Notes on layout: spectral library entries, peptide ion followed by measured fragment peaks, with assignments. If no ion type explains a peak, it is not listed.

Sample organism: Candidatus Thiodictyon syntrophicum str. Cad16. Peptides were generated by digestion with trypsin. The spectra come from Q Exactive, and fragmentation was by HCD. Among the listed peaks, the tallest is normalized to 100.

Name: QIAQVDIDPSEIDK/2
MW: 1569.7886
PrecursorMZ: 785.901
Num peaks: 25
129.102 8 y1-H2O
130.086 4 y1-NH3
147.113 8 y1
200.103 26 internal AQ
214.155 59 a2
224.140 6 b2-H2O
228.134 9 internal QV
242.150 23 b2
262.140 8 y2
295.176 8 b3-H2O
296.160 24 b3-NH3
313.186 21 b3
314.135 8 internal PSE
375.224 7 y3
423.235 7 b4-H2O
424.220 24 b4-NH3
542.247 12 internal PSEID
688.350 100 y6
776.897 13 parent-H2O 2+
803.379 20 y7
865.441 22 b8-H2O
916.467 23 y8
1031.491 54 y9
1130.559 26 y10
1329.663 39 y12
Conf.: 0.99